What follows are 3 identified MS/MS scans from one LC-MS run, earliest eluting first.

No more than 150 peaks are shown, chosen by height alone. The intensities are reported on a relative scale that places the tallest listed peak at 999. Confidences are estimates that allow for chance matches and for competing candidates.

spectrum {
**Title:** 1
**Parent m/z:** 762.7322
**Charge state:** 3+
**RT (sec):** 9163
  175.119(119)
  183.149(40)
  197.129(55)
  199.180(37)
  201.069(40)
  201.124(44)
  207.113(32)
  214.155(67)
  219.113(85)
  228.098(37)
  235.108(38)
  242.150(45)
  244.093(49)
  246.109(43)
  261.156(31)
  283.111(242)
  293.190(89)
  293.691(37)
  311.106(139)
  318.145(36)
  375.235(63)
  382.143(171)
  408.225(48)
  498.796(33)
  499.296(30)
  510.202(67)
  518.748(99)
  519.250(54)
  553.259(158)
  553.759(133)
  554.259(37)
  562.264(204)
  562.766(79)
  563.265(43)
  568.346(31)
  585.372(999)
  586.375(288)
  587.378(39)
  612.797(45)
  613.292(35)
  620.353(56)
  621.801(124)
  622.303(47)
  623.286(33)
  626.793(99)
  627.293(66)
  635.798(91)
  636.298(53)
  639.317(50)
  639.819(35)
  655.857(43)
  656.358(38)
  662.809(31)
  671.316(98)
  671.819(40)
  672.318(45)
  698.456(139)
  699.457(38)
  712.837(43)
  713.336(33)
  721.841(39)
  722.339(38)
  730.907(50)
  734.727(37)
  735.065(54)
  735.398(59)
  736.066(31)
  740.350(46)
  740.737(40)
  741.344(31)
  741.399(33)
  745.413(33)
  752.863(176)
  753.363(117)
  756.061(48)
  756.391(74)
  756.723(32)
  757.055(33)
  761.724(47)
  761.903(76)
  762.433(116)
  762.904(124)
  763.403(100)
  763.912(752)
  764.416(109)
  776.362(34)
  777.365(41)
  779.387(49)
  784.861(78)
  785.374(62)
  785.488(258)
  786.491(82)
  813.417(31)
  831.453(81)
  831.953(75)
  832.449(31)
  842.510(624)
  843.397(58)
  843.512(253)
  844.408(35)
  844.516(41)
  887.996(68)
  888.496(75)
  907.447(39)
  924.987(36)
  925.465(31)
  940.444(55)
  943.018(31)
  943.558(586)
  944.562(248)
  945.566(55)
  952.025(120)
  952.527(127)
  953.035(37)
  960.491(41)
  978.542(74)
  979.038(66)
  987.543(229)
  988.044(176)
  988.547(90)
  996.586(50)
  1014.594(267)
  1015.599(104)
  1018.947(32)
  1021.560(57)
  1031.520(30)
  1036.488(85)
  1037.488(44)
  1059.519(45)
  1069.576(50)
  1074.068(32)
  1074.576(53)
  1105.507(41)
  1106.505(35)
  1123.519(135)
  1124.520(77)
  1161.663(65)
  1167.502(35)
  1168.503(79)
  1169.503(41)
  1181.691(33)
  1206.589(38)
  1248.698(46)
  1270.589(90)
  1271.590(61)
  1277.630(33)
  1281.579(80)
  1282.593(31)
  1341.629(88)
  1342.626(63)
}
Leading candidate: M[Oxidation]YAQLRQESFATGSLPITVR selected as M+2
Match confidence: 0.99
Mods: oxidation on M1; Neutral mass: 2285.175 Da (M+2 peak)
Peak identities:
585.372  y5+
842.510  y8+
943.558  y9+
586.375  y5+ isotope
1014.594  y10+
785.488  y7+
843.512  y8+ isotope
944.562  y9+ isotope
283.111  a2+
987.543  y18++
562.264  b9++
988.044  y18++ isotope
382.143  b3+
553.259  b9-H2O++
698.456  y6+
311.106  b2+
1123.519  b9+
553.759  b9-H2O++ isotope
952.527  y17++ isotope
952.025  y17++
175.119  y1+
1015.599  y10+ isotope
626.793  b10-H2O++
518.748  b8++
671.316  b11++
635.798  b10++
1270.589  b10+
988.547  y18++ 2nd isotope
293.190  y5++
1341.629  b11+
219.113  int FA
1036.488  b8+
786.491  y7+ isotope
831.453  y15++
562.766  b9++ isotope
784.861  b14-H2O++
1124.520  b9+ isotope
888.496  y16++ isotope
831.953  y15++ isotope
756.391  precursor-NH3+++
978.542  y18-H2O++
887.996  y16++
214.155  int QL-CO
510.202  b4+
627.293  b10-H2O++ isotope
979.038  y18-H2O++ isotope
1161.663  y11+
375.235  y3+
1342.626  b11+ isotope
1271.590  b10+ isotope
945.566  y9+ 2nd isotope
519.250  b8++ isotope
636.298  b10++ isotope
996.586  y10-H2O+
779.387  b6+
756.061  precursor-H2O+++
1248.698  y12+
672.318  b11++ 2nd isotope
242.150  int QL
1059.519  b9-CH4SO+
1037.488  b8+ isotope
201.124  int SL
246.109  int TGS
563.265  b9++ 2nd isotope
712.837  b12-H2O++
1105.507  b9-H2O+
844.516  y8+ 2nd isotope
671.819  b11++ isotope
907.447  b7+
587.378  y5+ 2nd isotope
721.841  b12++
1206.589  b10-CH4SO+
235.108  int YA
722.339  b12++ isotope
699.457  y6+ isotope
554.259  b9-H2O++ 2nd isotope
293.691  y5++ isotope
953.035  y17++ 2nd isotope
228.098  int TGS-H2O
318.145  b3-CH4SO+
1106.505  b9-H2O+ isotope
713.336  b12-H2O++ isotope
1277.630  b11-CH4SO+
757.055  precursor-NH3+++ 2nd isotope
623.286  b5+
498.796  y10-H2O++
756.723  precursor-NH3+++ isotope
207.113  int YA-CO
741.344  b13-H2O++
662.809  b11-NH3++
943.018  y17-H2O++
832.449  y15++ 2nd isotope
568.346  y5-NH3+
499.296  y10-H2O++ isotope

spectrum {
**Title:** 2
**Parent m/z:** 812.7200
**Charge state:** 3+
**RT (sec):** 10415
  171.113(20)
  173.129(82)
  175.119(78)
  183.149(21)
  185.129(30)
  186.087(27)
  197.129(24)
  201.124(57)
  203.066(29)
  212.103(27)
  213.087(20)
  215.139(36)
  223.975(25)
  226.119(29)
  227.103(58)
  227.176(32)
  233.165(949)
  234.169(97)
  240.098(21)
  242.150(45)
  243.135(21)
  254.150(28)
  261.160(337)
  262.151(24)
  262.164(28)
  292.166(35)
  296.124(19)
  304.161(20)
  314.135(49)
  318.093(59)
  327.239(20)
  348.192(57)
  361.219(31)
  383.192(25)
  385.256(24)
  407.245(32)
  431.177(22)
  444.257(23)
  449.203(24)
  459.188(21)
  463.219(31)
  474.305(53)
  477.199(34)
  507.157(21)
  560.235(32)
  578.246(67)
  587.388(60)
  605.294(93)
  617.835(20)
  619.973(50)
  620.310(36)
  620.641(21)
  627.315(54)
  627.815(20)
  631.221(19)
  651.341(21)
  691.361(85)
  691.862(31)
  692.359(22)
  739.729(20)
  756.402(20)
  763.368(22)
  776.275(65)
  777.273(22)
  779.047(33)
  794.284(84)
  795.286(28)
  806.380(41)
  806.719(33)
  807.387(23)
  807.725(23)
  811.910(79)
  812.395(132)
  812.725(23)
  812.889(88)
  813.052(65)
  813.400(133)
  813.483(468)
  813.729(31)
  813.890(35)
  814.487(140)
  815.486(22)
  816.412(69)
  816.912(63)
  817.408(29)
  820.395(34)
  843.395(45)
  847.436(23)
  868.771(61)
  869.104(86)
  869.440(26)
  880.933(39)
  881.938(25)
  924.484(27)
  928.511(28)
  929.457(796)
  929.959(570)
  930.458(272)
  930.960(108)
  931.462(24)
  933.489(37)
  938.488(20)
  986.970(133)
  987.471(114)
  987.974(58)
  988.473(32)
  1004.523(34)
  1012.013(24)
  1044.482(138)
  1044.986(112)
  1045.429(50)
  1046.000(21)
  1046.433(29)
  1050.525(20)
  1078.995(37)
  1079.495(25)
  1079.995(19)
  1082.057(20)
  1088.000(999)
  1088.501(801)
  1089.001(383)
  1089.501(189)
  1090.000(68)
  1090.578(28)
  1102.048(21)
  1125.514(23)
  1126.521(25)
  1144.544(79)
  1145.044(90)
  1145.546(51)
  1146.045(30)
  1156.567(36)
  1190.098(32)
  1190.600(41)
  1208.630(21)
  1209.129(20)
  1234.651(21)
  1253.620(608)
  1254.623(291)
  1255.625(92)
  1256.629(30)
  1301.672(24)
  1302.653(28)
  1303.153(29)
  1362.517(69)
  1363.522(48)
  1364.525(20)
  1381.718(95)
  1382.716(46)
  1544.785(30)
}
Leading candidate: FLSDDPESYKPC[Nethylmaleimide]DPEIIVSR selected as M+1
Match confidence: 0.99
Mods: N-ethylmaleimide on C12; Neutral mass: 2435.138 Da (M+1 peak)
Peak identities:
1088.000  y18++
233.165  a2+
1088.501  y18++ isotope
929.457  y15++
1253.620  y10+
929.959  y15++ isotope
1089.001  y18++ 2nd isotope
261.160  b2+
1254.623  y10+ isotope
930.458  y15++ 2nd isotope
1089.501  y18++ 3rd isotope
1044.482  y17++
986.970  y16++
987.471  y16++ isotope
1044.986  y17++ isotope
930.960  y15++ 3rd isotope
234.169  a2+ isotope
1381.718  y11+
605.294  int PESYK
1255.625  y10+ 2nd isotope
1145.044  y19++ isotope
691.361  y11++
173.129  int LS-CO
1144.544  y19++
175.119  y1+
816.412  y13++
578.246  b5+
816.912  y13++ isotope
587.388  y5+
318.093  int SDD
227.103  int PE
987.974  y16++ 2nd isotope
348.192  b3+
201.124  int LS
627.315  y10++
474.305  y4+
1145.546  y19++ 2nd isotope
314.135  int PES
1382.716  y11+ isotope
806.380  precursor-H2O+++
880.933  y14++
1078.995  b18-NH3++
1156.567  y9+
215.139  int EI-CO
292.166  int YK
477.199  int PESY
806.719  precursor-H2O+++ isotope
988.473  y16++ 3rd isotope
227.176  int II
560.235  b5-H2O+
407.245  y7++
691.862  y11++ isotope
361.219  y3+
463.219  b4+
1256.629  y10+ 3rd isotope
1146.045  y19++ 3rd isotope
1544.785  y12+
817.408  y13++ 2nd isotope
203.066  int SD
928.511  y8+
262.164  b2+ isotope
1079.495  b18-NH3++ isotope
262.151  y2+
692.359  y11++ 2nd isotope
763.368  y19+++
431.177  int LSDD
243.135  int EI
627.815  y10++ isotope
213.087  int DP
1079.995  b18-NH3++ 2nd isotope
296.124  int PES-H2O

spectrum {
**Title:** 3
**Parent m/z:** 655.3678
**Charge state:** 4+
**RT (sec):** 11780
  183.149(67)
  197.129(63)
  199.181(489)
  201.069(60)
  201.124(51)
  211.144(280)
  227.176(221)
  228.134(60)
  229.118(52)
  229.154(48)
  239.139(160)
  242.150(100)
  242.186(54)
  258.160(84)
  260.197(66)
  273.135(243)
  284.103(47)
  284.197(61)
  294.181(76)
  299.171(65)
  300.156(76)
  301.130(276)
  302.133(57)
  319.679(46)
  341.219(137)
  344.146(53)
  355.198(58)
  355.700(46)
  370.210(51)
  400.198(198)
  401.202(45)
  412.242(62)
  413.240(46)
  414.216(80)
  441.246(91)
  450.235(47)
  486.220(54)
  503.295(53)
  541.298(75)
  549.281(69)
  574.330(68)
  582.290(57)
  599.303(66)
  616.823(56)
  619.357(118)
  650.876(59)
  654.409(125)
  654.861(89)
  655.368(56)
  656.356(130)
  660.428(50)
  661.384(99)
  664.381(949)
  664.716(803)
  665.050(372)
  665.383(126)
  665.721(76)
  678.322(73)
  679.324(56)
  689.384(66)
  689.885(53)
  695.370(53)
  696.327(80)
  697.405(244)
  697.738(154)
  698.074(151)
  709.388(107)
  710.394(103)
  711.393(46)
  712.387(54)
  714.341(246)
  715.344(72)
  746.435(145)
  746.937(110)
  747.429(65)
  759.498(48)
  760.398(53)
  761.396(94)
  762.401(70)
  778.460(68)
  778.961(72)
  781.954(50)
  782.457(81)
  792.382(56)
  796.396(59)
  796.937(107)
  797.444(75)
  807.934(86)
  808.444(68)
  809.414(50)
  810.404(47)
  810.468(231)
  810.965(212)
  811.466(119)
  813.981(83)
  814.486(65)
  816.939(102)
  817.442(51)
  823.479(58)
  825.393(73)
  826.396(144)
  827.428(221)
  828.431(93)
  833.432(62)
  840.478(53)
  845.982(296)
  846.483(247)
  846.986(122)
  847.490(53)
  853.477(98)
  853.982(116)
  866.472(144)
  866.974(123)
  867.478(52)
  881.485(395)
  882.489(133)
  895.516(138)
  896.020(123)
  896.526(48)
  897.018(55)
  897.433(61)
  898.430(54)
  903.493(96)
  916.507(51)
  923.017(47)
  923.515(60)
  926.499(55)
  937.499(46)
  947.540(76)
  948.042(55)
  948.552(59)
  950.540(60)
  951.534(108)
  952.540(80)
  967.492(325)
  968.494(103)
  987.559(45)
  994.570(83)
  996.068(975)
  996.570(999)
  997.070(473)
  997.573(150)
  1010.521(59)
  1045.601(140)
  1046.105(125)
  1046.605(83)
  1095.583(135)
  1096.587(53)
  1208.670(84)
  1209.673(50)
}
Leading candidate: EGKVDNALVAGAGLILKPTM[Oxidation]SLQFK selected as M+2
Match confidence: 0.90
Mods: oxidation on M20; Neutral mass: 2617.442 Da (M+2 peak)
Peak identities:
967.492  y8+
845.982  y16++
846.483  y16++ isotope
714.341  b7+
810.468  y15++
827.428  b8+
810.965  y15++ isotope
746.435  y13++
895.516  y17++
1095.583  y9+
896.020  y17++ isotope
846.986  y16++ 2nd isotope
811.466  y15++ 2nd isotope
746.937  y13++ isotope
968.494  y8+ isotope
661.384  y11++
903.493  y8-CH4SO+
828.431  b8+ isotope
1208.670  y10+
813.981  y16-CH4SO++
782.457  y14++ isotope
696.327  b7-H2O+
414.216  b8++
294.181  y2+
715.344  b7+ isotope
778.961  y15-CH4SO++ isotope
778.460  y15-CH4SO++
814.486  y16-CH4SO++ isotope
926.499  b9+
847.490  y16++ 3rd isotope
1096.587  y9+ isotope
781.954  y14++
1209.673  y10+ isotope
809.414  b8-H2O+
896.526  y17++ 2nd isotope
810.404  b8-NH3+

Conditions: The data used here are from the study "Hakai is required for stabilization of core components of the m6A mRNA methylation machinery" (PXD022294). Taxon: Drosophila melanogaster. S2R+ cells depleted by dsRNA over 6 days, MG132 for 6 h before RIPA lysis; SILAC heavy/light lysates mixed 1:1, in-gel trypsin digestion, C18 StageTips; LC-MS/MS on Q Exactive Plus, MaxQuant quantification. The sample: strain: S2R+; material: cells; genotype: control knockdown (lacZ dsRNA). The digestion used trypsin. How were the spectra acquired? On Q Exactive Plus, using HCD.